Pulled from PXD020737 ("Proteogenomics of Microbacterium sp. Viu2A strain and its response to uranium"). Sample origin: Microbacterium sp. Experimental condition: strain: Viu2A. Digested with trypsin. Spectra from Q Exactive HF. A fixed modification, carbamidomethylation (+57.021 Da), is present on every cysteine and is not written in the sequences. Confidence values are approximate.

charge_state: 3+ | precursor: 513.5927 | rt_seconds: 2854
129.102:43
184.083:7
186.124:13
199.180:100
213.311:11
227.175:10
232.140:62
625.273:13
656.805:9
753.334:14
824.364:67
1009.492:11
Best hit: LIDSTGKAQMFDGR
Conf.: 90%
Monoisotopic mass: 1537.7559 Da
Precursor error: +0.3 ppm
Explained intensity: 83%
Bonds covered: 6 of 13
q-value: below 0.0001
Identified fragments: 232.140 [y2], 625.273 [y5], 753.334 [y6], 824.364 [y7], 1009.492 [y9], 656.805 [y12^2+], 227.175 [b2], 199.180 [a2], 186.124 [GK internal]